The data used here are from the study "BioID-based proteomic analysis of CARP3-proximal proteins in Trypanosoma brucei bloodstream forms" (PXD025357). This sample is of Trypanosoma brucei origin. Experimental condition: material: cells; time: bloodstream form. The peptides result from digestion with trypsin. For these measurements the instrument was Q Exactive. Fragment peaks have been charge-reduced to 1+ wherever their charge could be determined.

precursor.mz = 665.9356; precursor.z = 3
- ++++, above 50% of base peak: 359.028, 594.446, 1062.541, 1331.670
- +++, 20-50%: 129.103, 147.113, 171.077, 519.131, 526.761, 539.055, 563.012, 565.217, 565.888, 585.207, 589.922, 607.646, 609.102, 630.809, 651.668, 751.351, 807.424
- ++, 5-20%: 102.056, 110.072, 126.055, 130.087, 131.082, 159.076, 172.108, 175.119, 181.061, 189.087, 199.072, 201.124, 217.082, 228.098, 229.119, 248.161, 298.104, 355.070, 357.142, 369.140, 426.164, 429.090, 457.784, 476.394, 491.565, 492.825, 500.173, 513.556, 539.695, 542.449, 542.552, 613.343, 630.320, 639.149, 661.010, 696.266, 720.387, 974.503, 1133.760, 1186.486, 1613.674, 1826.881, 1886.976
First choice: ESGTSGC[Carbamidomethyl]M[Oxidation]M[Oxidation]DTSGTNTVTK - 0.90
Chemical formula: C74H126N22O36S3
Mass error: -0.9 ppm
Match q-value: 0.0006
Protein match: Variant surface glycoprotein MITAT 1.2 (P26332)
Location: 143-161
Species: Trypanosoma brucei
Measured neutral mass: 1994.785 Da
What each peak is: {"y1": 147.113, "y2": 248.161, "y7": 720.387, "y8": 807.424, "b2": 217.082, "y1-H2O": 129.103, "y1-NH3": 130.087, "b2-H2O": 199.072, "b4-H2O": 357.142, "a1": 102.056, "a2": 189.087}